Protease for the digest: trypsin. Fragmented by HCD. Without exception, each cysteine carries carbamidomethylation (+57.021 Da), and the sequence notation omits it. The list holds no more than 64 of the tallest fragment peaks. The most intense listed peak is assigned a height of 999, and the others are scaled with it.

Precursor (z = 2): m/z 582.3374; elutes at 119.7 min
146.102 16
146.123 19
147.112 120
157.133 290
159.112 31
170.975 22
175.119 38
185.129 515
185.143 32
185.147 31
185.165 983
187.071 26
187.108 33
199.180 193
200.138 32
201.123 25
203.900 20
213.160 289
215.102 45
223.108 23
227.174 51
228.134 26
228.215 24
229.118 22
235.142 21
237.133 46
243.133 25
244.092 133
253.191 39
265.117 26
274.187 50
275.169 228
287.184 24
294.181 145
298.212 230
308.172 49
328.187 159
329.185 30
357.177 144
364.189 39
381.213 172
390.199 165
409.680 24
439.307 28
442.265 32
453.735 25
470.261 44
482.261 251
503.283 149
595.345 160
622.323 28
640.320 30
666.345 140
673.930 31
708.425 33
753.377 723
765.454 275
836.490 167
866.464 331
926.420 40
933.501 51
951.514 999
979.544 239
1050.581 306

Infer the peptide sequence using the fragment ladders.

Precursor at m/z 582.3374 and 2+, hence neutral mass 1162.660 Da.

The y-ion series, read from the C-terminus, with a start of 19.018 (water plus a proton):
y1 147.112: +128.094 = K
y2 294.181: +147.069 = F
y3 381.213: +87.032 = S
y4 482.261: +101.048 = T
y5 595.345: +113.084 = L/I
y6 708.425: +113.080 = L/I
y7 765.454: +57.029 = G
y8 836.490: +71.036 = A
y9 951.514: +115.024 = D
y10 1050.581: +99.067 = V
What remains between the final y ion and the whole peptide (MH+)? 113.09 = L/I

b ladder (N-terminus first), start = proton (1.007):
b2 213.160: +212.153 = tentatively L/I + V, order unknown
b3 328.187: +115.027 = D

The matched peptide reads LVDAGLLTSFK and has a calculated mass of 1162.660 Da. Note that the steps do not separate L from I.

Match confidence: almost certain, 99%
Fragment ions: 147.112 = y1, 294.181 = y2, 381.213 = y3, 482.261 = y4, 595.345 = y5, 708.425 = y6, 765.454 = y7, 836.490 = y8, 951.514 = y9, 1050.581 = y10, 213.160 = b2, 328.187 = b3, 364.189 = y3-NH3, 933.501 = y9-H2O, 185.165 = a2, 187.071 = internal DA, 187.108 = internal VD-CO, 199.180 = internal LL-CO, 215.102 = internal VD, 227.174 = internal LL, 244.092 = internal DAG, 357.177 = internal DAGL